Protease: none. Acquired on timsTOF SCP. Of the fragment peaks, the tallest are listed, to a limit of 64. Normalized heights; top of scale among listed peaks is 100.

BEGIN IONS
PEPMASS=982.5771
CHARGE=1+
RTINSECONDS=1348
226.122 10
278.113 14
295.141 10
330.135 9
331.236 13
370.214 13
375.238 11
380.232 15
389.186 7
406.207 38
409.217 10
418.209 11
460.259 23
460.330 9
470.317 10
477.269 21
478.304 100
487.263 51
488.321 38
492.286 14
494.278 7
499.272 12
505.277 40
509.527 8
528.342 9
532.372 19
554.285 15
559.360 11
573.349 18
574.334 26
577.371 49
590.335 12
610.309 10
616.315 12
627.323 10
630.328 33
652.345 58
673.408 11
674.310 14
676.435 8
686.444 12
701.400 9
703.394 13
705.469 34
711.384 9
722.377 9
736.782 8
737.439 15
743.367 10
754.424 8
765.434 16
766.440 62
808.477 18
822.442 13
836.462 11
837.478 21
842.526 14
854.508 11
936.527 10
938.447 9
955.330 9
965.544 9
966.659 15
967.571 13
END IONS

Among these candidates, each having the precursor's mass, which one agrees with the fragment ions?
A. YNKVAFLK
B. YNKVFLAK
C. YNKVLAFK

Option B. Looking at matched b and y ions, we get 7 for A, 10 for B and 7 for C.

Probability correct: 99%
Assignments:
278.113 b2
331.236 y3
375.238 internal KVF
406.207 b3
478.304 y4
487.263 b4-H2O
488.321 internal KVFL
505.277 b4
577.371 y5
652.345 b5
705.469 y6
737.439 a6
765.434 b6
808.477 a7
836.462 b7
965.544 p-NH3